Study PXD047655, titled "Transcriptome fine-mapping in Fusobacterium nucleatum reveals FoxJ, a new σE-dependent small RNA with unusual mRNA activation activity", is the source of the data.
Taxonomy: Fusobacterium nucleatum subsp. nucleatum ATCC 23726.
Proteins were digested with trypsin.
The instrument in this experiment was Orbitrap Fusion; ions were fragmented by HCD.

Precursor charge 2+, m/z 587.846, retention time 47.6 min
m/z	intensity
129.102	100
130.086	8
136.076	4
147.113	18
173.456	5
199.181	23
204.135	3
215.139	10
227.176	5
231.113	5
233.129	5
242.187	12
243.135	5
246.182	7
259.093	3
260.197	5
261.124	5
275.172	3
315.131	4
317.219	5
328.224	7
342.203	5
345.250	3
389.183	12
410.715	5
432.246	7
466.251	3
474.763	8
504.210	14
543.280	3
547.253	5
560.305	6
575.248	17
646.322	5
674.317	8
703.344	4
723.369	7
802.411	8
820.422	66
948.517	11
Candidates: {"ILKPYQDAVK": "99%"}
Mods: none
Calculated monoisotopic mass: 1173.6758 Da
Protein's organism: Fusobacterium nucleatum
Neutral mass: 1173.677 Da
Peak annotations: 147.11 (y1 +K), 246.18 (y2 +V), 317.22 (y3 +A), 432.25 (y4 +D), 560.31 (y5 +Q), 723.37 (y6 +Y), 820.42 (y7 +P), 410.72 (y7²⁺), 948.52 (y8 +K), 474.76 (y8²⁺), 227.18 (b2 +IL), 129.10 (y1-H2O), 130.09 (y1-NH3), 543.28 (y5-NH3), 802.41 (y7-H2O), 466.25 (y8-NH3²⁺), 199.18 (a2), 233.13 (internal-PY-CO), 242.19 (internal-LK), 261.12 (internal-PY), 315.13 (internal-QDA), 389.18 (internal-PYQ), 504.21 (internal-PYQD), 575.25 (internal-PYQDA), 674.32 (internal-PYQDAV), 136.08 (imm(Y))